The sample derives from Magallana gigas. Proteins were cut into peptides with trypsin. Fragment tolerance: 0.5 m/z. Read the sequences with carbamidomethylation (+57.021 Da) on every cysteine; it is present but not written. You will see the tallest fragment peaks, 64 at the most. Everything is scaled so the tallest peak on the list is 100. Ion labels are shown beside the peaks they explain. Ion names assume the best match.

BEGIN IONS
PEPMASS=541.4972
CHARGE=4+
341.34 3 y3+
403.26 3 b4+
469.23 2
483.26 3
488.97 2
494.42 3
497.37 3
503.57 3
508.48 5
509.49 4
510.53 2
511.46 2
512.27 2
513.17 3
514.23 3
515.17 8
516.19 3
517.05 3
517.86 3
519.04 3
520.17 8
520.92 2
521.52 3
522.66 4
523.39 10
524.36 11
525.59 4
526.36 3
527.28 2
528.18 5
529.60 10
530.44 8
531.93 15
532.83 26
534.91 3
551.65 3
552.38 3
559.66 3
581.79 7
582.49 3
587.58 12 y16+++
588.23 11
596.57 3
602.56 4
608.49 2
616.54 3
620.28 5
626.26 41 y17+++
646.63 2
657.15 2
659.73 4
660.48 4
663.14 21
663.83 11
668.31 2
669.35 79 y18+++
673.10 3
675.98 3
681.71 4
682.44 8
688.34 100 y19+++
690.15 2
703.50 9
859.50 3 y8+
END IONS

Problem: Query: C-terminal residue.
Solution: That is lysine (K).

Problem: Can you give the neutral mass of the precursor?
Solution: 2161.960 Da [(m/z − 1.00728) × 4].

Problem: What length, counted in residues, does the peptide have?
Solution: 20 residues long.

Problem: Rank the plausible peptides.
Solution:
- TGEDEGQKSEDKSSENTPPK (0.99)

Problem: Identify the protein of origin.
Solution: PAN2-PAN3 deadenylation complex catalytic subunit PAN2 (PAN2, K1PF10), residues 712 to 731.

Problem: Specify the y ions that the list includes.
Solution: y3, y8, y16, y17, y18 and y19.

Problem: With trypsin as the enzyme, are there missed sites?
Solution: 2: after K8 and K12.